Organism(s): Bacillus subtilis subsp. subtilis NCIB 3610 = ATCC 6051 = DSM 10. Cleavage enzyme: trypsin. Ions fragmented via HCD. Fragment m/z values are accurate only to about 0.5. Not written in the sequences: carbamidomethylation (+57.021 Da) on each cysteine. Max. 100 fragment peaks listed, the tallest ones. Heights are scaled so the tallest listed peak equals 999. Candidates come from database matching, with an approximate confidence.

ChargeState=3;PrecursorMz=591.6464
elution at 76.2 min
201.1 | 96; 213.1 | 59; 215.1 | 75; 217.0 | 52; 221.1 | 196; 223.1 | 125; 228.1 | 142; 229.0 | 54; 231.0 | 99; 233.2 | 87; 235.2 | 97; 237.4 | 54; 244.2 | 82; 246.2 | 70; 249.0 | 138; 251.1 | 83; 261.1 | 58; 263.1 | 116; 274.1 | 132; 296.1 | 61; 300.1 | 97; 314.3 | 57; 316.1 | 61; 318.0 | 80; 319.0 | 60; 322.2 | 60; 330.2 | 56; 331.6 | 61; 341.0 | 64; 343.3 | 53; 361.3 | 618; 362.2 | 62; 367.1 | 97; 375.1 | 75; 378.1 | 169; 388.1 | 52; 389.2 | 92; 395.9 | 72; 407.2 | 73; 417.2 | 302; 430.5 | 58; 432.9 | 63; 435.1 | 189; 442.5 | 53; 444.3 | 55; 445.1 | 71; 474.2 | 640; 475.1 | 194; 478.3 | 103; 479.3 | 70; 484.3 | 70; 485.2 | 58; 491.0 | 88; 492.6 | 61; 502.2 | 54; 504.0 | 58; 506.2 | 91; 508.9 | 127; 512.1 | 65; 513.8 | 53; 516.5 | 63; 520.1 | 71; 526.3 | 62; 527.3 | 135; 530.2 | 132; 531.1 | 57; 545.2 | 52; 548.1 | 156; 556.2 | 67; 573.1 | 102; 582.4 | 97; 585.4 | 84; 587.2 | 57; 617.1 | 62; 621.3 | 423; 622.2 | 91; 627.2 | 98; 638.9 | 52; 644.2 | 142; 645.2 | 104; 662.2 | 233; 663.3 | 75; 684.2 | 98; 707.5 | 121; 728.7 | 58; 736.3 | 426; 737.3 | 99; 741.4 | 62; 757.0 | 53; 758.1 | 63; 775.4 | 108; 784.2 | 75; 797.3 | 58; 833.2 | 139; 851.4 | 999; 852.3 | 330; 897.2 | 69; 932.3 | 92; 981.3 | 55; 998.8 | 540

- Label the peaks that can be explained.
  y2+	274.1
y3+	361.3
y4+	474.2
y5+	621.3
y6+	736.3
y7+	851.4
y9++	556.2
b2+	249.0
b4+	435.1
b6+	662.2
b7+	775.4
b2-H2O+	231.0
b3-H2O+	318.0
b5-H2O+	530.2
a2+	221.1
b4-H2O+ or y7-H2O++	417.2
y3+ 13C	362.2
y4+ 13C	475.1
b5-H2O+ 13C	531.1
y5+ 13C	622.2
b6+ 13C	663.3
y6+ 13C	737.3
y7+ 13C	852.3

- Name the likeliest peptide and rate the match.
  FTSVINLFDDFLSVR (near certain, 99%)

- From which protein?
  Poly(glycerol-phosphate) alpha-glucosyltransferase (tagE, P13484), residues 80 to 94.

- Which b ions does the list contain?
  b2, b4, b6 and b7.

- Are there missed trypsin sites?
  There are none.

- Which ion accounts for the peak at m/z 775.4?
  What appears at m/z 775.4 is b7+, namely the first 7 residues (FTSVINL), charge 1+.